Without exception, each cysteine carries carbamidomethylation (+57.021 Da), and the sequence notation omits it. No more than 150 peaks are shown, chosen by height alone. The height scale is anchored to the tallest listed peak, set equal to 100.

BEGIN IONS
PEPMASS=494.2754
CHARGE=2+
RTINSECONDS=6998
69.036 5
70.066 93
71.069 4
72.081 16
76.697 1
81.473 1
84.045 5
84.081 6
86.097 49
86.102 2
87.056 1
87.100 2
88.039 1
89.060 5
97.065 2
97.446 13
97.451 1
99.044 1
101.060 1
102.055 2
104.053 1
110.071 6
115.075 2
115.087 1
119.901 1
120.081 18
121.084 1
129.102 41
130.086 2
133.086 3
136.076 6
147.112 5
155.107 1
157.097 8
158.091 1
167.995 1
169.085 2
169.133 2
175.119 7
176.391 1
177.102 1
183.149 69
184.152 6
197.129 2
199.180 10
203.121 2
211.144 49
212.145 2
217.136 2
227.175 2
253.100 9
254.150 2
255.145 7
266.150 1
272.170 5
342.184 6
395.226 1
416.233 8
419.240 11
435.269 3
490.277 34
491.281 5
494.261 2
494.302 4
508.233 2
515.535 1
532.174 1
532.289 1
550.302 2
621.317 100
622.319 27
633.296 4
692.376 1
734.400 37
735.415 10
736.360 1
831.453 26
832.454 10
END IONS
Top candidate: GVPLMAFPR, probability 99%
Mods: none | Molecular formula: C46H74N12O10S | Theoretical neutral mass: 986.5372 Da | Error: -0.9 ppm | Intensity explained: 82% | Bonds covered: 7 of 8 | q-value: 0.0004 | Protein match: Phospholipid phosphatase-related protein type 1 (Plppr1, Q8BFZ2) | Location: 296-304 | Protein's organism: Mus musculus | Precursor neutral mass: 986.536 Da | Stretches of unproven order: G1-V2
Fragment annotation:
* 175.119 = y(1)
* 272.170 = y(2)
* 419.240 = y(3)
* 490.277 = y(4)
* 621.317 = y(5)
* 734.400 = y(6)
* 831.453 = y(7)
* 416.233 = y(7)++
* 157.097 = b(2)
* 254.150 = b(3)
* 158.091 = y(1)-NH3
* 255.145 = y(2)-NH3
* 129.102 = a(2)
* 169.133 = int. VP-CO
* 183.149 = int. PL-CO
* 197.129 = int. VP
* 211.144 = int. PL
* 342.184 = int. PLM
* 70.066 = imm. P
* 72.081 = imm. V
* 86.097 = imm. L/I
* 104.053 = imm. M
* 120.081 = imm. F
* 71.069 = imm. P iso1
* 87.100 = imm. L/I iso1
* 121.084 = imm. F iso1
* 184.152 = int. PL-CO iso1
* 212.145 = int. PL iso1
* 491.281 = y(4) iso1
* 622.319 = y(5) iso1
* 832.454 = y(7) iso1

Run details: Source species: Mus musculus. Experimental condition: material: whole brain lysate immunoprecipitate; treatment: anti-Gαo IP, GDP; dose: 100 µM nucleotide; extract: gel plug in-gel tryptic digest. The protein sample was treated with trypsin for digestion. How were the spectra acquired? On Q Exactive Plus, using HCD.